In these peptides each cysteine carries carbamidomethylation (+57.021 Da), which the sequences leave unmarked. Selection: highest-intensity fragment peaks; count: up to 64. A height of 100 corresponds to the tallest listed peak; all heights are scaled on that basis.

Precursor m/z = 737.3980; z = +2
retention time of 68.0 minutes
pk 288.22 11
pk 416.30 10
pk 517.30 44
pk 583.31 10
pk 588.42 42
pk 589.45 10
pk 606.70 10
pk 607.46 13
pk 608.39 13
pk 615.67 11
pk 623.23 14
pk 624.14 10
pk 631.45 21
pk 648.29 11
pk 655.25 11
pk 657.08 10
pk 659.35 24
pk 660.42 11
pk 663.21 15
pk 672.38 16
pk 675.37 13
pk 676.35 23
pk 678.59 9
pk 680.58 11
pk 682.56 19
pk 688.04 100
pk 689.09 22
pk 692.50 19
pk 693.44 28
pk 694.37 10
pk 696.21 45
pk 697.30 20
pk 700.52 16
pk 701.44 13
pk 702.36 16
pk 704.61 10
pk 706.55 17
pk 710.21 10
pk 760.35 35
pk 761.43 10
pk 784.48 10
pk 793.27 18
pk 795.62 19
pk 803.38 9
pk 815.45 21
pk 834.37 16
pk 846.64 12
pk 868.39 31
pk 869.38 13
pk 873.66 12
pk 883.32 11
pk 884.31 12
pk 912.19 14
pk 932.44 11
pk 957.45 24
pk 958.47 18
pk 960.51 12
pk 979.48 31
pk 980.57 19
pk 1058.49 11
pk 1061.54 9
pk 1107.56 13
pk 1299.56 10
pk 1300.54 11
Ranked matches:
#1 [Acetyl]-AGTLESITAATQLR | firm
Mods: acetylation on the N-terminus; Elemental formula: C62H108N18O23; Bond coverage: 8 of 13; Species: Trypanosoma cruzi
Fragment matches:
288.22 → y2
416.30 → y3
517.30 → y4
588.42 → y5
659.35 → y6
760.35 → y7
960.51 → y9
815.45 → b8
957.45 → b10
1058.49 → b11
1299.56 → b13
583.31 → b6-H2O
868.39 → b9-H2O
589.45 → y5 isotope
660.42 → y6 isotope
761.43 → y7 isotope
869.38 → b9-H2O isotope
958.47 → b10 isotope

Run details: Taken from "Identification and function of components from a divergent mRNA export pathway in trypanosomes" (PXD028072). In terms of species, the sample is from Trypanosoma cruzi Dm28c. Conditions of this sample: strain: Dm28c; genotype: wild type. Proteolysis: trypsin. Spectra from LTQ Orbitrap XL ETD. Fragment masses are of low resolution, good to about 0.5 m/z.